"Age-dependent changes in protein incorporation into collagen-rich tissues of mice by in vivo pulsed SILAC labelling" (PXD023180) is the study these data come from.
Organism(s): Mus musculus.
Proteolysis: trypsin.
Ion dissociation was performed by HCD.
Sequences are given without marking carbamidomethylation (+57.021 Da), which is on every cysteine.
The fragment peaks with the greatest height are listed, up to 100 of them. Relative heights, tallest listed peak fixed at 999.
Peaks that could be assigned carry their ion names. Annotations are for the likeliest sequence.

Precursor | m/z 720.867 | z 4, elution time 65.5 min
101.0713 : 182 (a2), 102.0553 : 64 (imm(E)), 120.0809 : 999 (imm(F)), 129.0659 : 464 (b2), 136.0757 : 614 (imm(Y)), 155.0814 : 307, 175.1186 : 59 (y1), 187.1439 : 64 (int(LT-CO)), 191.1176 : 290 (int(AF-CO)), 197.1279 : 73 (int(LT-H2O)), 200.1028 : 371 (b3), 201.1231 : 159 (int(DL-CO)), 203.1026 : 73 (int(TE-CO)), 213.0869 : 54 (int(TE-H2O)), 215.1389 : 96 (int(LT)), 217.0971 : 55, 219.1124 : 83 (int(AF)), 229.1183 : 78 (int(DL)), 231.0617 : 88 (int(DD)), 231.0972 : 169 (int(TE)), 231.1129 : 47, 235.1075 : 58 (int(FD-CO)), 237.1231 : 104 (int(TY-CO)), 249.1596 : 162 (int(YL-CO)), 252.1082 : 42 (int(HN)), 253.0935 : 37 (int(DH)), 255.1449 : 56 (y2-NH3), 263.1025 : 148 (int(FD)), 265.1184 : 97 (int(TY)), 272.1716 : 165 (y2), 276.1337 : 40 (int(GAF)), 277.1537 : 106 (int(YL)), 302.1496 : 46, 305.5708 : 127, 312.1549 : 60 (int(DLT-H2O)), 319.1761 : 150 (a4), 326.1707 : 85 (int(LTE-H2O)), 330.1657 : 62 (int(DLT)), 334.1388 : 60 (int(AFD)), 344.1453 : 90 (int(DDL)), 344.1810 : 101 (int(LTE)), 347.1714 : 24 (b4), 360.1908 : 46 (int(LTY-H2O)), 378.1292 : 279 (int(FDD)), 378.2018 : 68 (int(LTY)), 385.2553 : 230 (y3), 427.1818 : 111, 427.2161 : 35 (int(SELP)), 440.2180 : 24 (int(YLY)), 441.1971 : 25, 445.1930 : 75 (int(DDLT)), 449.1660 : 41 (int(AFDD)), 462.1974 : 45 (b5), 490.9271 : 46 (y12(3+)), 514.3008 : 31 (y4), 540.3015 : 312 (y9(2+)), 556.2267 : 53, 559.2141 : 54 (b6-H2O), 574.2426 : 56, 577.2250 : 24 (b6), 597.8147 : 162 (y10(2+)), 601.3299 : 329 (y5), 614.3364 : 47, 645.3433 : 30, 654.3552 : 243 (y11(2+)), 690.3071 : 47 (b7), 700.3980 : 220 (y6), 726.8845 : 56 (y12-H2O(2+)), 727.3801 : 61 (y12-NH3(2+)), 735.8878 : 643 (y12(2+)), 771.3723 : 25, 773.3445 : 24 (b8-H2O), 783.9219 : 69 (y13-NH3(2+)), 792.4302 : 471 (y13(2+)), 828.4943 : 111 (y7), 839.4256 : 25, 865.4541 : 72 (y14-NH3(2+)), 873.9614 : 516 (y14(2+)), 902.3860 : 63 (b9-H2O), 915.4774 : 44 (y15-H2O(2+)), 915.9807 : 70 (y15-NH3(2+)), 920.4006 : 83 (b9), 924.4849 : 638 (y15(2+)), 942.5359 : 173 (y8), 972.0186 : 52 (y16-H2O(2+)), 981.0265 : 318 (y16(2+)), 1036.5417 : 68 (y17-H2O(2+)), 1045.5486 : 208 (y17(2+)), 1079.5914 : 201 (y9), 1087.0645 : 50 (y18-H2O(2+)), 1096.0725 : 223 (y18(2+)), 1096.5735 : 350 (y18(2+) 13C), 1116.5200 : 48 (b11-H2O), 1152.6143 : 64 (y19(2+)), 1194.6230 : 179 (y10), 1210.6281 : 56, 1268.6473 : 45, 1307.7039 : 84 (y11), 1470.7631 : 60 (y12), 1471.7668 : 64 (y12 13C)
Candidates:
1) AGAFDDLTELTYLYLDHNKVSELPR (0.99)
Explained intensity: 92% | Organism: Mus musculus | Observed mass: 2879.439 Da | Stretches of unproven order: A1-G2